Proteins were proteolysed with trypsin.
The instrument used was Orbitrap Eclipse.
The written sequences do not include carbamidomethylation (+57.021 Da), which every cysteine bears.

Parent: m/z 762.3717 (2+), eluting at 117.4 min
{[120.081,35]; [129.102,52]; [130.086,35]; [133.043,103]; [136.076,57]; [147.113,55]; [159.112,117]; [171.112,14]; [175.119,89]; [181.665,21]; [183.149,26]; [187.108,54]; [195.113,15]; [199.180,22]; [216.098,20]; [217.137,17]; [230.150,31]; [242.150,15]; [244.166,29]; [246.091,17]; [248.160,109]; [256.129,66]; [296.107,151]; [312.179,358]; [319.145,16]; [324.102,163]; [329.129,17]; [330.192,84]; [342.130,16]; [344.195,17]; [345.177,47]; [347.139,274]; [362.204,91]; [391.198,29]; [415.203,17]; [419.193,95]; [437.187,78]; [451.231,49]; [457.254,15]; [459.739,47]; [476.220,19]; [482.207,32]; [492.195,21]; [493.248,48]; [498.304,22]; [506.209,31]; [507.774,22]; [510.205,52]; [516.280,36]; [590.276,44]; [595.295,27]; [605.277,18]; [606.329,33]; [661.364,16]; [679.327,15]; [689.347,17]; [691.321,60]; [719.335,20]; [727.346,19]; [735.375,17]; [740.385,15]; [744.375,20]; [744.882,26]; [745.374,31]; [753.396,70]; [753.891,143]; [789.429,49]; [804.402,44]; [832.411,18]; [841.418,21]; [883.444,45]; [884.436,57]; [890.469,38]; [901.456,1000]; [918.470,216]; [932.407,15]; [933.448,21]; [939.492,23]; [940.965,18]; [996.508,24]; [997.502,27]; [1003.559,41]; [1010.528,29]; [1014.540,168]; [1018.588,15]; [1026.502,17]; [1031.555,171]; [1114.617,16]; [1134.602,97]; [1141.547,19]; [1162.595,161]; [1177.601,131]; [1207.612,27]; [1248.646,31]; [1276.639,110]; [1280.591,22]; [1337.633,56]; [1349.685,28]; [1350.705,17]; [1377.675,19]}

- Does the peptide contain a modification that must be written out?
  Modifications to report: none.

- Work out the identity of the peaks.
  175.119: y1 +R
312.179: y2 +H
691.321: y5 +TYD
804.402: y6 +L
901.456: y7 +P
451.231: y7++
1014.540: y8 +L
507.774: y8++
1177.601: y9 +Y
1337.633: y10 +C
187.108: b2 +SV
347.139: b3 +C
510.205: b4 +Y
883.444: y7-H2O
884.436: y7-NH3
329.129: b3-H2O
492.195: b4-H2O
605.277: b5-H2O
159.112: a2
319.145: a3
482.207: a4
296.107: internal-CY-CO
324.102: internal-CY
437.187: internal-CYL
727.346: internal-PLTYDH
133.043: imm C(cam)
136.076: imm Y

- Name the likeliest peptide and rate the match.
  SVCYLPLTYDHR - 0.99

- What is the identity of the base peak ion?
  Ion y7 is the peak at m/z 901.456: the last 7 residues (PLTYDHR), charge 1+.